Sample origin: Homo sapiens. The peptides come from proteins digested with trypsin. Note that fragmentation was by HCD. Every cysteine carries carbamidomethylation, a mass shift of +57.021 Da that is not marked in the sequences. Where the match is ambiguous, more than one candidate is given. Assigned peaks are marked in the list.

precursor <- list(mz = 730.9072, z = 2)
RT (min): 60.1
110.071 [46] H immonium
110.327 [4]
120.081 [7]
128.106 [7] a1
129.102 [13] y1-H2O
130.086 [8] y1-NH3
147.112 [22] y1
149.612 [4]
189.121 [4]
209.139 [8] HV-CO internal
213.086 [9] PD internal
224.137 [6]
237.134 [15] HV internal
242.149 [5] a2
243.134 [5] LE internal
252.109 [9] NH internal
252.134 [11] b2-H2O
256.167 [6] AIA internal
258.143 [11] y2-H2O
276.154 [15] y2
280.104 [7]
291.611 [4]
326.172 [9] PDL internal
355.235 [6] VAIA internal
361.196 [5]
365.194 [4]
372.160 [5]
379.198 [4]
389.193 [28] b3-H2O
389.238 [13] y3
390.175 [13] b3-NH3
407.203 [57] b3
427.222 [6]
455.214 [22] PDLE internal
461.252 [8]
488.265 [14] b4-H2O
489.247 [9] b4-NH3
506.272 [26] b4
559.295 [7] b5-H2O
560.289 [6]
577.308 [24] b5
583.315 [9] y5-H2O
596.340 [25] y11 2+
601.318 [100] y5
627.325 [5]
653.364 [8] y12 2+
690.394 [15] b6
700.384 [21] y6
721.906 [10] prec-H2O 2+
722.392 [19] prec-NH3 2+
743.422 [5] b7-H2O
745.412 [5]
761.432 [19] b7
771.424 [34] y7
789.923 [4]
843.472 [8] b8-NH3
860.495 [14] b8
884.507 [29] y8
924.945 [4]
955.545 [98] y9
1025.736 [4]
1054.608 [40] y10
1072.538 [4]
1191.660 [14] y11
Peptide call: [+42.0106]-LNHVAIAVPDLEK
Confidence: 99%
Other possibilities: -
Precursor mass error: -2.5 ppm
Intensity explained: 90%
Backbone bonds with an ion: 11 of 12
Source protein: Methylmalonyl-CoA epimerase, mitochondrial (MCEE, Q96PE7)
Position in protein: 48-60
Protein's organism: Homo sapiens
Observed mass: 1459.800 Da